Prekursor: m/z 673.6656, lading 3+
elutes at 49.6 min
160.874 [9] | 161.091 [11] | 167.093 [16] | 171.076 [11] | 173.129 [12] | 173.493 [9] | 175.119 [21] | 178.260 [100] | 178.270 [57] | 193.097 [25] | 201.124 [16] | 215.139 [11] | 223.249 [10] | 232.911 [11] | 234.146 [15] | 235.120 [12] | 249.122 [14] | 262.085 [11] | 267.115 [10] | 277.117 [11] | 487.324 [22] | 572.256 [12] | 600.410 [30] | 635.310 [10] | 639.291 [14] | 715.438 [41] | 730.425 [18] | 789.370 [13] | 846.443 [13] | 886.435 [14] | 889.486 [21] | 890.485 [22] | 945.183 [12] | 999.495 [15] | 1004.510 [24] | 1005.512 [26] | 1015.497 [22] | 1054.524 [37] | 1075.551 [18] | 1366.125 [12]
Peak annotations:
y5: 487.324
y6 +L: 600.410
y7 +D: 715.438
y8 +C[Propionamide]: 889.486
y9 +D: 1004.510
y10 +A: 1075.551
b10: 1015.497
b2-H2O: 171.076
a2: 161.091
y8 iso1: 890.485
y9 iso1: 1005.512
Candidate: STVPHSYATADC[Propionamide]DLGAVLK (tentative, 40%)

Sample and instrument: Sample conditions: organism: Papio (baboon). Digestion enzyme: trypsin. Note that the data were acquired on Orbitrap Fusion Lumos with HCD fragmentation.